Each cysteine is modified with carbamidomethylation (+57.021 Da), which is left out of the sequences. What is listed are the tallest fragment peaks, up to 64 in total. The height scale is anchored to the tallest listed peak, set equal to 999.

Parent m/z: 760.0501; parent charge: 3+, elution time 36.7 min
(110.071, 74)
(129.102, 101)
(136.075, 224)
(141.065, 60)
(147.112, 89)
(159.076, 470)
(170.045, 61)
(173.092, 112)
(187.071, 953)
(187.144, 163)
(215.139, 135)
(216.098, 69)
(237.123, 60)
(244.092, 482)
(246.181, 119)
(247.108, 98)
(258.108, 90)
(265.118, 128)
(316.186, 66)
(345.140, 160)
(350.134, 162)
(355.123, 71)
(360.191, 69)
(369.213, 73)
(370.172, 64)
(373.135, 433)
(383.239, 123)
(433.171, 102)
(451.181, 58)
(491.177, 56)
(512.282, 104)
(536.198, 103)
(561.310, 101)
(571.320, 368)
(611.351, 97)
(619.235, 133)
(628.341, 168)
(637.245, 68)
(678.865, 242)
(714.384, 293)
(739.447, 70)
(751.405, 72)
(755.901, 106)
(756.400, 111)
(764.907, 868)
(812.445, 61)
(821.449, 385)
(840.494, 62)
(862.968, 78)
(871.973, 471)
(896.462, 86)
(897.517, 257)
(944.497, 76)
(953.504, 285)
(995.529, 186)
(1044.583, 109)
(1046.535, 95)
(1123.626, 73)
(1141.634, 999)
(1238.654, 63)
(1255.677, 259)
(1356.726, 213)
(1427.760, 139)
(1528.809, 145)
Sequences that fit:
1) DAGEYTITATNPFGTKVEHVK - 99%
Calculated mass: 2277.1277 Da | Precursor error: +0.3 ppm | Protein match: Titin (TTN, Q8WZ42) | Precursor neutral mass: 2277.128 Da
Identified fragments: y1 +K (147.112); y2 +V (246.181); y3 +H (383.239); y4 +E (512.282); y5 +V (611.351); y6 +K (739.447); y7 +T (840.494); y8 +G (897.517); y9 +F (1044.583); y10 +P (1141.634); y10++ (571.320); y11 +N (1255.677); y11++ (628.341); y12 +T (1356.726); y12++ (678.865); y13 +A (1427.760); y13++ (714.384); y14 +T (1528.809); y14++ (764.907); y15++ +I (821.449); y16++ +T (871.973); y17++ +Y (953.504); y19++ +GE (1046.535); b2 +DA (187.071); b3 +G (244.092); b4 +E (373.135); b5 +Y (536.198); b6 +T (637.245); y1-H2O (129.102); y10-H2O (1123.626); y11-NH3 (1238.654); y14-H2O++ (755.901); y14-NH3++ (756.400); y15-H2O++ (812.445); y16-H2O++ (862.968); y17-H2O++ (944.497); b4-H2O (355.123); b6-H2O (619.235); a2 (159.076); a3 (216.098); a4 (345.140); int TA (173.092); int TI-CO (187.144); int TI (215.139); int YT-CO (237.123); int YT-H2O (247.108); int AGE (258.108); int YT (265.118); int TIT (316.186); int GEY (350.134); int GEYT (451.181); imm(H) (110.071); imm(Y) (136.075)

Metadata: Source organism: Homo sapiens. The sample: material: right atrium biopsy; clinical group: mitral valve regurgitation; fraction: 5. Protein cleavage by trypsin. The fragmentation method was HCD, and the measurements were made on Q Exactive.